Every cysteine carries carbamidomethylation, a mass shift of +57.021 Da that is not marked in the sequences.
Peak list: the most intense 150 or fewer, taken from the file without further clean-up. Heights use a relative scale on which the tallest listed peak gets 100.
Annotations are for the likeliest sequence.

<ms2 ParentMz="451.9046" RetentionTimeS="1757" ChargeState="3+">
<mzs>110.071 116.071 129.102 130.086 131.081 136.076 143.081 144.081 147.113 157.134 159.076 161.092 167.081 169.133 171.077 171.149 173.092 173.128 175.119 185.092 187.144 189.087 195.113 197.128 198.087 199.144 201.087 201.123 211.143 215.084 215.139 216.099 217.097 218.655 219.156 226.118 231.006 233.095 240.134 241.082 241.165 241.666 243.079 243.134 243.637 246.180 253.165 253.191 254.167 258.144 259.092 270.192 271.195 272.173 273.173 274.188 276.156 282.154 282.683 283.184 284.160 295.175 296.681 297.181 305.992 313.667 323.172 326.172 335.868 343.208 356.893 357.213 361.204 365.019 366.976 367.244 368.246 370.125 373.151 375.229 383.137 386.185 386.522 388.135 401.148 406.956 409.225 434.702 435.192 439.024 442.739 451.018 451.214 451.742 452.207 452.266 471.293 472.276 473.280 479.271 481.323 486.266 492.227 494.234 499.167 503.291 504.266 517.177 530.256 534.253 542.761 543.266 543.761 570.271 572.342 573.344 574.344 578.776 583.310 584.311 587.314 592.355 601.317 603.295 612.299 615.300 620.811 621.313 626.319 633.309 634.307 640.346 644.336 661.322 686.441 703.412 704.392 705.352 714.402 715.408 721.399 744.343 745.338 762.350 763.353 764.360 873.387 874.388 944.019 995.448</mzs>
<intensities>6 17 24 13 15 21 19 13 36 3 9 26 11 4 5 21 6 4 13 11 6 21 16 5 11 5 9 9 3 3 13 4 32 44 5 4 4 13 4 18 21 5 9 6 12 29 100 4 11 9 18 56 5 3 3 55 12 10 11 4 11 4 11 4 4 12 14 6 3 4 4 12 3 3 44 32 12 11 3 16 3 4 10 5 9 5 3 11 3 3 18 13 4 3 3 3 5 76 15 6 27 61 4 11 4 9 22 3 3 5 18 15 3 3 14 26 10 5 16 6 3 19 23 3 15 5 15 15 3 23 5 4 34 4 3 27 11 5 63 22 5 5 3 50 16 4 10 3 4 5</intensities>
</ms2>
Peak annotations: y(1) +K at 147.113; y(2) +V at 246.180; y(4) +EE at 504.266; y(5) +E at 633.309; y(6) +E at 762.350; y(8)²⁺ +PQ at 494.234; y(9)²⁺ +P at 542.761; y(10)²⁺ +R at 620.811; b(2) +LR at 270.192; b(3) +P at 367.244; b(5) +PQ at 592.355; b(5)²⁺ at 296.681; b(6) +E at 721.399; b(6)²⁺ at 361.204; y(1)-H2O at 129.102; y(1)-NH3 at 130.086; y(3)-H2O at 357.213; y(5)-H2O at 615.300; y(6)-H2O at 744.343; y(7)-NH3 at 873.387; y(9)-NH3²⁺ at 534.253; y(10)-NH3²⁺ at 612.299; b(2)-NH3 at 253.165; b(3)-H2O²⁺ at 175.119; PPQ internal at 323.172; EEE-H2O internal at 370.125; EEE internal at 388.135; RPPQ internal at 479.271; EEEE internal at 517.177; b(2)-NH3+i at 254.167; b(2)+i at 271.195; b(5)²⁺+i at 297.181; b(3)+i at 368.246; y(9)²⁺+i at 543.266; y(10)²⁺+i at 621.313; y(5)+i at 634.307; y(6)+i at 763.353; y(6)+2i at 764.360; y(7)-NH3+i at 874.388
Plausible peptides:
1. LRPPQEEEEVK (confident, 99%)
Mods: none
Elemental formula: C58H96N16O21
Matched intensity: 33%
Cleavages seen: 8 of 10
From protein: Interleukin-20 receptor subunit alpha (IL20RA, Q9UHF4)
Taxon: Homo sapiens

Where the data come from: The sample under study is from Homo sapiens. The spectra were recorded with HCD fragmentation.